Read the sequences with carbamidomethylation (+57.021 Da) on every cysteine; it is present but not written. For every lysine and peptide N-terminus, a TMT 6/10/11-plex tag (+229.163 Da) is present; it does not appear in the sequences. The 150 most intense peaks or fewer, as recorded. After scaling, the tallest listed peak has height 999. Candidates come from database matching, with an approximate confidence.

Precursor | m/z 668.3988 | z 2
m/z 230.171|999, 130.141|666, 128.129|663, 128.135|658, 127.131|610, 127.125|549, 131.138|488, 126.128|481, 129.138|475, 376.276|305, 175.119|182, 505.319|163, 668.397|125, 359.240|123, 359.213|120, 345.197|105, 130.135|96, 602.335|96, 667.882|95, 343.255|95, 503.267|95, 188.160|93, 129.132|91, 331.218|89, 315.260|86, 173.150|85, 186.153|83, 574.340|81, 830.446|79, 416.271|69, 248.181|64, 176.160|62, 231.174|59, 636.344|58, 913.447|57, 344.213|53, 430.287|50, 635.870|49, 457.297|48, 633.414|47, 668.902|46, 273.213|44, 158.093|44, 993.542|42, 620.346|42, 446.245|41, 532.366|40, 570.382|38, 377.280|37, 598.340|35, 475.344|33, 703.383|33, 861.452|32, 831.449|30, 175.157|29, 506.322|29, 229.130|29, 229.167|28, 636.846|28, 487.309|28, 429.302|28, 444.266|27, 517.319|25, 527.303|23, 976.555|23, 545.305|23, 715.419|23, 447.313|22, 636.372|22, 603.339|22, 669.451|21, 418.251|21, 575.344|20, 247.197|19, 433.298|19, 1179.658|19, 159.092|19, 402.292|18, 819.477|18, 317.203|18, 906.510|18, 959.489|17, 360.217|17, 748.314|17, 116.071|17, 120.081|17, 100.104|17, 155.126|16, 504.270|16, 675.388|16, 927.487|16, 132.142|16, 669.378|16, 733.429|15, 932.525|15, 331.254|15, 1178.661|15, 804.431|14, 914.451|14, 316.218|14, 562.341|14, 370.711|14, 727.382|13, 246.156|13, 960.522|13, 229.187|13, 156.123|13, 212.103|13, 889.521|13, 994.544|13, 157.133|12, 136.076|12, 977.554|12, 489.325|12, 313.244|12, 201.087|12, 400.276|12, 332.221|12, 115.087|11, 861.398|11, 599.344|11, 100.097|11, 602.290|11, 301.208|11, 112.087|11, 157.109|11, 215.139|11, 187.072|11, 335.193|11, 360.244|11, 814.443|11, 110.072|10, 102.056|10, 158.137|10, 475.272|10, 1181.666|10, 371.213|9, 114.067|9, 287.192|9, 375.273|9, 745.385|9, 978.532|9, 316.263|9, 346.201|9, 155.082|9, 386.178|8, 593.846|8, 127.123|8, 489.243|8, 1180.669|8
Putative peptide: LSSGETGVK [confident]
Mods: only the fixed ones
Elemental formula: C52[13C]8H104N12[15N]2O19
Theoretical neutral mass: 1334.7811 Da
Precursor mass error: +1.4 ppm
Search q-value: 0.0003
Precursor neutral mass: 1334.783 Da
Stretches of unproven order: none
Peak annotations:
  102.056 immonium E
  126.128 tag reporter
  127.123 tag reporter
  127.125 tag reporter
  127.131 tag reporter
  128.129 tag reporter
  128.135 tag reporter
  129.132 tag reporter
  129.138 tag reporter
  130.135 tag reporter
  130.141 tag reporter
  131.138 tag reporter
  132.142 tag reporter iso1
  230.171 whole tag
  231.174 whole tag iso1
  315.260 a_1
  316.263 a_1 iso1
  343.255 b_1
  376.276 y_1
  377.280 y_1 iso1
  402.292 a_2
  430.287 b_2
  475.344 y_2
  489.325 a_3
  517.319 b_3
  532.366 y_3
  574.340 b_4
  575.344 b_4 iso1
  633.414 y_4
  668.397 precursor^2
  668.902 precursor^2 iso1
  675.388 a_5
  703.383 b_5
  804.431 b_6
  819.477 y_6
  861.452 b_7
  906.510 y_7
  932.525 a_8
  960.522 b_8
  993.542 y_8
  994.544 y_8 iso1
Probably co-isolated: ESGVIDEK/2 at m/z 667.88, with b_2 446.245, b_3 503.267, y_2 505.319, b_4 602.335, y_3 620.346, b_5 715.419, y_4 733.429, b_6 830.446, y_6 889.521, b_7 959.489, y_7 976.555

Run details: Sample source (organism): Emiliania huxleyi. Digestion protease: trypsin. The peptide ions were fragmented by HCD; the mass spectrometer was Q Exactive HF.